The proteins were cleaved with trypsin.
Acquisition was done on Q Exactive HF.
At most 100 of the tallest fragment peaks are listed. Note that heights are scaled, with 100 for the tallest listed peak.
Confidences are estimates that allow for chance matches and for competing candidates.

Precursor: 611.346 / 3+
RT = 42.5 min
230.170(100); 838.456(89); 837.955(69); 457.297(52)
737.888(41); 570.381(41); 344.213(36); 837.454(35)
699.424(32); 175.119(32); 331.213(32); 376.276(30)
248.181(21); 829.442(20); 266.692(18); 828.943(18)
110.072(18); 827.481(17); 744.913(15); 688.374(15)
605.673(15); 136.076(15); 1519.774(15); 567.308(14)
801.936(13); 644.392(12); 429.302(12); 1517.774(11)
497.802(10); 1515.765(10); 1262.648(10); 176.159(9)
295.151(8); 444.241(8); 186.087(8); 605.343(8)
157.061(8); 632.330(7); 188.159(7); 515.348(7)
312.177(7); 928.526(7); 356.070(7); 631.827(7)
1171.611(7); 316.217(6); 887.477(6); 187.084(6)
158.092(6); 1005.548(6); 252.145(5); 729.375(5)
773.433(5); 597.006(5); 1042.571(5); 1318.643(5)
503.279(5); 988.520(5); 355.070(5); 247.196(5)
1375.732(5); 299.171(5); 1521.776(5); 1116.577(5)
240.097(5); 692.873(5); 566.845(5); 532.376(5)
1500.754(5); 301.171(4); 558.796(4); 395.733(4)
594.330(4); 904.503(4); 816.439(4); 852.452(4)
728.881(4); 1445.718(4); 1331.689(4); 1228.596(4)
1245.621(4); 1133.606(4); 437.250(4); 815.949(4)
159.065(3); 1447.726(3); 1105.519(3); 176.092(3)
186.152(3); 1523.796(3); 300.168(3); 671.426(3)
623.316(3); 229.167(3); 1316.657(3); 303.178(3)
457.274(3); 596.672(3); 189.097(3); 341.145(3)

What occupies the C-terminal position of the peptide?
Lysine (K)

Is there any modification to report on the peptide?
Yes - a TMT 6/10/11-plex tag on the N-terminus and a TMT 6/10/11-plex tag on K11.

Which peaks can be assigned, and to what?
cleaved tag at 230.170; y2²⁺ at 266.692; a1 at 316.217; y3²⁺ at 331.213; b1 at 344.213; y1 at 376.276; y4²⁺ at 395.733; a2 at 429.302; y5-NH3²⁺ at 444.241; b2 at 457.297; y6²⁺ at 503.279; y2-NH3 at 515.348; y2 at 532.376; y7-NH3²⁺ at 558.796; y7²⁺ at 567.308; b3 at 570.381; prec-H2O³⁺ at 605.343; prec-NH3³⁺ at 605.673; y8-NH3²⁺ at 623.316; y8²⁺ at 631.827; y8²⁺ iso1 at 632.330; y3-NH3 at 644.392; a4 at 671.426; y9²⁺ at 688.374; b4 at 699.424; b10²⁺ at 728.881; b10²⁺ iso1 at 729.375; y10²⁺ at 744.913; y4-NH3 at 773.433; b5 at 827.481; y5-NH3 at 887.477; y5 at 904.503; b6 at 928.526; y6-NH3 at 988.520; y6 at 1005.548; b7 at 1042.571; y7-NH3 at 1116.577; y7 at 1133.606; b8 at 1171.611; y8-NH3 at 1245.621; y8 at 1262.648; y9 at 1375.732

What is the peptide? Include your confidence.
[TMT6plex]-NLIEQTNEERK[TMT6plex]
Match probability: 99%

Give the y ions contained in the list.
y1, y2, y3, y4, y5, y6, y7, y8, y9 and y10.